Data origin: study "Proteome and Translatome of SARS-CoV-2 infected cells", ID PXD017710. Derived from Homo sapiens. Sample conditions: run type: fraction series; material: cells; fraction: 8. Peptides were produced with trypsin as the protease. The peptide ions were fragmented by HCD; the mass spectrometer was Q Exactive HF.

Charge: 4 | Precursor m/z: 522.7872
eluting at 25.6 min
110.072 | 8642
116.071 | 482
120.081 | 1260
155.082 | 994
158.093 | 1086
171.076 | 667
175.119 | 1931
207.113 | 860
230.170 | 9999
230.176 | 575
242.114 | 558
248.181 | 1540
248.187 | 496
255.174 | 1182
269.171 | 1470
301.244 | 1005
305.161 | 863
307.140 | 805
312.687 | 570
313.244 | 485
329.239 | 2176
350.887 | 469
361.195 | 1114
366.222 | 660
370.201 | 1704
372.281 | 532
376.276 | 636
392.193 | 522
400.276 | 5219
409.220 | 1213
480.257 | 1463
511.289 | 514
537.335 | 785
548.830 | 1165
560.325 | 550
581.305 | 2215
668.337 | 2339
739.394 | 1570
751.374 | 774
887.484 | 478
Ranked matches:
- (tmt)-VAHSDK(tmt)PGST(-h2o)STASFR | weak, 55%
- (tmt)-VAHSDK(tmt)PGS(-h2o)TSTASFR | very weak, 30%
- anything else | very weak, 15%
Localization is not certain.
Protein: Vesicle-associated membrane protein-associated protein A (VAPA, Q9P0L0)
Protein positions: 206-221
Peak labels (first sequence): 175.119: y1, 409.220: y3, 480.257: y4, 581.305: y5, 668.337: y6, 751.374: y7, 329.239: b1, 400.276: b2, 537.335: b3, 269.171: b3^2, 312.687: b4^2, 739.394: b5, 370.201: b5^2, 548.830: b6^2, 366.222: b6^3, 158.093: y1-NH3, 305.161: y2-NH3, 392.193: y3-NH3, 361.195: b5-H2O^2, 301.244: a1, 372.281: a2, 155.082: int PG, 171.076: int ST(-h2o), 242.114: int PGS, 560.325: int SDK(tmt), 110.072: immonium H, 120.081: immonium F, 230.170: whole tag